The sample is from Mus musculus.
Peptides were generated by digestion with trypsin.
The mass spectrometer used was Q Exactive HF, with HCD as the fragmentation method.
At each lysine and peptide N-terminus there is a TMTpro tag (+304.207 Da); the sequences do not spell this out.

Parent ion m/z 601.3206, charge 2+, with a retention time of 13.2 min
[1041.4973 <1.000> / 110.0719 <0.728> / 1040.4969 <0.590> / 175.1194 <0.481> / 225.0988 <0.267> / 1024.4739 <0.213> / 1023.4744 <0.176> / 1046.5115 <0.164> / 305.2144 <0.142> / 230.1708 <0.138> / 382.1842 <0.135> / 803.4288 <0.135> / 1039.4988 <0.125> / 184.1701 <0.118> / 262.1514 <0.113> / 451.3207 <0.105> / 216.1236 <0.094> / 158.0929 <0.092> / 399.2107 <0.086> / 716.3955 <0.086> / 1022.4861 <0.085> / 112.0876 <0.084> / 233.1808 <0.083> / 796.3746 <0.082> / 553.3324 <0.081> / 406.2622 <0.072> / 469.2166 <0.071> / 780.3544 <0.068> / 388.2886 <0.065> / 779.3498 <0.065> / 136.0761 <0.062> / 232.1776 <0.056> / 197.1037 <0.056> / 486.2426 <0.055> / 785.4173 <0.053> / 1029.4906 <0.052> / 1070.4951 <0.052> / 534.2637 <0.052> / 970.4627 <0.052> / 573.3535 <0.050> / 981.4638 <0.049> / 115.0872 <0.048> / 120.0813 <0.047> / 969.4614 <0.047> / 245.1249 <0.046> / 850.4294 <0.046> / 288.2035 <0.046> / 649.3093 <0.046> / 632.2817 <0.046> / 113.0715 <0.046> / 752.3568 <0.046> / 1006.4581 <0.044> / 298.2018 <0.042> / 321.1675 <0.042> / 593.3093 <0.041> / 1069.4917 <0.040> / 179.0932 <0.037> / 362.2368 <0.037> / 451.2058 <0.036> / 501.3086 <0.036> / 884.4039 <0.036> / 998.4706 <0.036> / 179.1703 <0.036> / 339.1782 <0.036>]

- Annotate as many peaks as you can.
  - 110.0719: Imm-H
- 112.0876: Imm-R-NH3
- 120.0813: Imm-F
- 136.0761: Imm-Y
- 158.0929: y1-NH3+
- 175.1194: y1+
- 245.1249: y2-NH3+
- 262.1514: y2+
- 305.2144: cleaved tag
- 382.1842: y3-NH3+
- 399.2107: y3+
- 406.2622: b1+
- 469.2166: y4-NH3+
- 486.2426: y4+
- 553.3324: b2+
- 632.2817: y5-NH3+
- 649.3093: y5+
- 716.3955: b3+
- 779.3498: y6-NH3+
- 785.4173: b4-H2O+
- 796.3746: y6+
- 803.4288: b4+

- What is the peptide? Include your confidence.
  TFYSHSR [very strong]

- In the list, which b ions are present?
  b1, b2, b3 and b4.

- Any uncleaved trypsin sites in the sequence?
  The peptide contains none.